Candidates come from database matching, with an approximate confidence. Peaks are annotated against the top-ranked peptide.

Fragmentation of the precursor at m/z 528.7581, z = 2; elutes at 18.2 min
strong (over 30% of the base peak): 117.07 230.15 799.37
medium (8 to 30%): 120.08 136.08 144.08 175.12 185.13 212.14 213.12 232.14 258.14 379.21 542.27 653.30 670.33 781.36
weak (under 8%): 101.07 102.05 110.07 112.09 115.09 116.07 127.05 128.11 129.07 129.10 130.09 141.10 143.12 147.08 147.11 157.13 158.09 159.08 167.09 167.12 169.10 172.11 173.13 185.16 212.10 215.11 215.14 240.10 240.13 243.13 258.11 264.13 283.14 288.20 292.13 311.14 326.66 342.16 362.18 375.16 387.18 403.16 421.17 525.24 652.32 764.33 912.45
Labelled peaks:
Imm-Q: 101.07
Imm-E: 102.05
Imm-R-NH3: 112.09
a1: 117.07
Imm-F: 120.08
Imm-Y: 136.08
y1-NH3: 158.09
y1: 175.12
y2-NH3: 215.11
internal LE-CO: 215.14
a2: 230.15
y2: 232.14
internal EQ-H2O: 240.10
b2-H2O: 240.13
internal LE: 243.13
internal EQ: 258.11
b2: 258.14
internal QY-CO: 264.13
internal YF-CO: 283.14
internal QY: 292.13
internal YF: 311.14
y3-NH3: 362.18
y3: 379.21
b3: 387.18
internal EQY-H2O: 403.16
internal EQY: 421.17
y4-NH3: 525.24
y4: 542.27
y5-NH3: 653.30
y5: 670.33
y6-H2O: 781.36
y6: 799.37
y7: 912.45
Peptide: [Carbamidomethyl]-SLEQYFGR (probable, 85%)
Theoretical neutral mass: 1055.5036 Da | Mass error: -1.9 ppm | Neutral mass: 1055.502 Da

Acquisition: Digest: trypsin. Fragment spectra were generated by HCD and measured on Q Exactive HF.